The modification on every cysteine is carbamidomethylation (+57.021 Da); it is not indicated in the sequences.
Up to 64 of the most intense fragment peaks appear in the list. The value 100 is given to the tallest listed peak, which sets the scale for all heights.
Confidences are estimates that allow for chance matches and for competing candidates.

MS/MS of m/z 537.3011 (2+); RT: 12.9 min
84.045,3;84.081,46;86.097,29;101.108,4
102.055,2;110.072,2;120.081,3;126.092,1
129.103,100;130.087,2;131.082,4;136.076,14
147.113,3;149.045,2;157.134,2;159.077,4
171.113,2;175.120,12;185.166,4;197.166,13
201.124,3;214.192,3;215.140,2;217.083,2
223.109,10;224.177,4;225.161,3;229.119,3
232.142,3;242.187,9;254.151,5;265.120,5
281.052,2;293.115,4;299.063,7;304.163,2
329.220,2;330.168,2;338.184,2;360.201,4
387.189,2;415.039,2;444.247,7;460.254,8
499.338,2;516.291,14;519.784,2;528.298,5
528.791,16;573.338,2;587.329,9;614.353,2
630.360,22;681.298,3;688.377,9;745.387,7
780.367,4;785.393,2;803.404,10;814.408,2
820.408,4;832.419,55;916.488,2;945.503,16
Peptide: KISDGIGVER
Est. probability: 99%
Mods: none
Chemical formula: C45H80N14O16
Monoisotopic mass: 1072.5877 Da
Precursor mass error: -0.0 ppm
Matched intensity: 49%
Cleavages seen: 8 of 9
Measured neutral mass: 1072.588 Da
Residues whose order the peaks leave open: G7-V8
Peak assignments: 84.045 immonium E-18 | 84.081 immonium K-17 | 86.097 immonium L/I | 101.108 a1 | 102.055 immonium E | 175.120 y1 | 214.192 a2 | 224.177 b2-18 | 225.161 b2-17 | 242.187 b2 | 304.163 y2 | 329.220 b3 | 444.247 b4 | 460.254 y4 | 528.298 p-18^2 | 528.791 p-17^2 | 573.338 y5 | 614.353 b6 | 630.360 y6 | 745.387 y7 | 814.408 y8-18 | 832.419 y8 | 945.503 y9

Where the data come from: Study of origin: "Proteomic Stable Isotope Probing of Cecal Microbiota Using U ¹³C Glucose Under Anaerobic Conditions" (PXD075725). Recorded for this sample: organism: mouse cecal microbiota; treatment: 100% U-13C glucose labelling; medium: deoxygenated M9 medium with 0.3 g/L sodium thioglycolate; setting: anaerobic incubation. Protease used: trypsin. Precursors were fragmented using HCD; instrument: Orbitrap Fusion Lumos.